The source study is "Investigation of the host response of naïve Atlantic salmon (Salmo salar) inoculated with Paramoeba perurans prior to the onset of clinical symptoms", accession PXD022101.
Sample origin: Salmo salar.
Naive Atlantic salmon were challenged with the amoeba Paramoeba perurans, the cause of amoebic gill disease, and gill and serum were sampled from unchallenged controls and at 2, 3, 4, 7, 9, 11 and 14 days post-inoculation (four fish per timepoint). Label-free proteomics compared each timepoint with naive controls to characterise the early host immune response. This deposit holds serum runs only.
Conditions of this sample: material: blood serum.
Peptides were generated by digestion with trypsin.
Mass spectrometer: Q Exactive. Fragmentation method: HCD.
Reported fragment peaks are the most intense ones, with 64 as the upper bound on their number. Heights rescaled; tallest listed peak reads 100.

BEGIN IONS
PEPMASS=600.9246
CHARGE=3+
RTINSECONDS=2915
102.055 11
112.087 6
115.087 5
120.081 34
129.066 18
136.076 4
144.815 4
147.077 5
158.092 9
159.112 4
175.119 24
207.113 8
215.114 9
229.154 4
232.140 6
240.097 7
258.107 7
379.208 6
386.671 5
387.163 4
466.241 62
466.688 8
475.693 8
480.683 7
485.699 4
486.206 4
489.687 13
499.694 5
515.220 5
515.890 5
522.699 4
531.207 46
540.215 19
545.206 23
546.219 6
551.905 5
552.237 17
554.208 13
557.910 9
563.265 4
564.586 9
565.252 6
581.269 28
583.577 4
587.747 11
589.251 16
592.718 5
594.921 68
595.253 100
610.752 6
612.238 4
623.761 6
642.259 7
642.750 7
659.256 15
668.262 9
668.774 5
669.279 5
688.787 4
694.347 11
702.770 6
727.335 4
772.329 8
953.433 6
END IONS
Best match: EQFLVYC[Carbamidomethyl]EIDSFGR and a calcium ion in place of two protons (+37.947 Da), position not fixed by the fragments - fairly high
Measured neutral mass: 1799.752 Da
What each peak is:
  175.119 y1
  232.140 y2
  379.208 y3
  466.241 y4
  581.269 y5
  694.347 y6
  592.718 y9(2+)
  642.259 y10(2+)
  772.329 y12(2+)
  515.220 y12(3+)
  557.910 y13(3+)
  258.107 b2
  158.092 y1-17
  215.114 y2-17
  563.265 y5-18
  240.097 b2-18
  387.163 b3-18
  102.055 a1
  594.921 precursor-18(3+)
  595.253 precursor-17(3+)
  112.087 imm. R-17
  120.081 imm. F
  136.076 imm. Y